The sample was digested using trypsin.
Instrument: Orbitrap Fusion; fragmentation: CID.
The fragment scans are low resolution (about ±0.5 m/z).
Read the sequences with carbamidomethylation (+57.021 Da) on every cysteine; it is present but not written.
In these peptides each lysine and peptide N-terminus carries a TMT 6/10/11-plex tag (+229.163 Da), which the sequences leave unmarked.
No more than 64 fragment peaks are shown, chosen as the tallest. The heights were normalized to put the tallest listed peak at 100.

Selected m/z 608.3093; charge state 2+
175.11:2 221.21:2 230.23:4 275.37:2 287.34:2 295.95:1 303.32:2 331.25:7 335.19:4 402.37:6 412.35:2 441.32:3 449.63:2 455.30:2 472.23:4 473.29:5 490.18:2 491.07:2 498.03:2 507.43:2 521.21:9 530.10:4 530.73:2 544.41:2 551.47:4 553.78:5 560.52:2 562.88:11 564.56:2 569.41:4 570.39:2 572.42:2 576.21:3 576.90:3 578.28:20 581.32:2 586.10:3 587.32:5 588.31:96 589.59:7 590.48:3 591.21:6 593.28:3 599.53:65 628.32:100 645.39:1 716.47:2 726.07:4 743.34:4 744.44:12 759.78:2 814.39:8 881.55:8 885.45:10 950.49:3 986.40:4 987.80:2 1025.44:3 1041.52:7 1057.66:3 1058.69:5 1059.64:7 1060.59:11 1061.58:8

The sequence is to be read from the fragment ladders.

With m/z 608.3093 and charge 2+, the precursor has a neutral mass of 1214.604 Da.

y series, reading in from the C-terminus, initial value water plus a proton (19.018):
y1 175.11: +156.09 = R
y2 335.19: +160.08 = C(+57.02)
y3 472.23: +137.04 = H
y ion 628.32: +156.09 = possibly R, or G + V (order not shown)
y ion 743.34: +115.02 = D
y ion 814.39: +71.05 = A
y ion 885.45: +71.06 = A
From the last y ion to the intact peptide (MH+): 330.16 = T with the terminal +229.16

b series, N-terminal residue first, counted from a proton (1.007):
b1 331.25: +330.24 = T with the terminal +229.16
b2 402.37: +71.12 = A
b3 473.29: +70.92 = A
b4 588.31: +115.02 = D
b5 645.39: +57.08 = G
b6 744.44: +99.05 = V
b7 881.55: +137.11 = H
b8 1041.52: +159.97 = C(+57.02)
Delta mass, final b ion to full peptide (MH+ minus water): 156.08 = R

The assignment is TAADGVHCR, and calculation gives its mass as 1214.603 Da.

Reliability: 99%
What each peak is:
y1+	175.11
a1+	303.32
b1+	331.25
y2+	335.19
b2+	402.37
y3+	472.23
b3+	473.29
b8++	521.21
b4+	588.31
precursor-H2O++	599.53
y5+	628.32
b5+	645.39
y6+	743.34
b6+	744.44
y7+	814.39
b7+	881.55
y8+	885.45
b8+	1041.52